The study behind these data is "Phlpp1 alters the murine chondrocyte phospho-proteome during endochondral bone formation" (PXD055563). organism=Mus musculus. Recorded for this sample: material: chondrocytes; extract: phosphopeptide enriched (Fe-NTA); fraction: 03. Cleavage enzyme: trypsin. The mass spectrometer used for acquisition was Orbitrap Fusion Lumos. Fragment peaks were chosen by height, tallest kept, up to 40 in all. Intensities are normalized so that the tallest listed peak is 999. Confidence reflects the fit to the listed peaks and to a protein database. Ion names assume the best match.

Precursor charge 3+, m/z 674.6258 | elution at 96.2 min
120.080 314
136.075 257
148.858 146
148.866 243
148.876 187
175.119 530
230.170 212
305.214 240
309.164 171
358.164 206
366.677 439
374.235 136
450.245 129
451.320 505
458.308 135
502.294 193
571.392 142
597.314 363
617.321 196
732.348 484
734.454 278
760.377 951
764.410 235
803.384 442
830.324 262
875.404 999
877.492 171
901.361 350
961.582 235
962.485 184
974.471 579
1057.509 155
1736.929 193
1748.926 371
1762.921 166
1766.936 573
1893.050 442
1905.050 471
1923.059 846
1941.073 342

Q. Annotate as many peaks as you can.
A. 875.404 = y6, 760.377 = y5, 974.471 = y7, 175.119 = y1, 732.348 = b4-98, 803.384 = b5-98, 597.314 = y4, 901.361 = b5, 120.080 = imm F, 830.324 = b4, 136.075 = imm Y, 305.214 = cleaved tag, 617.321 = b3-98, 502.294 = b2-98, 1057.509 = y8-64, 450.245 = y3

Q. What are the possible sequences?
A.
* (tmtpro)-S(ph)QDDAM(ox)VDYFFQR (99%)

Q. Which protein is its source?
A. Pumilio homolog 1 (Pum1, Q80U78), residues 75 to 87.

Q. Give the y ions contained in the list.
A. y1, y3, y4, y5, y6 and y7.

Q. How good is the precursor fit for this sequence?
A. Expected m/z 674.6260; deviation -0.3 ppm.

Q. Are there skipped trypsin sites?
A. There are none.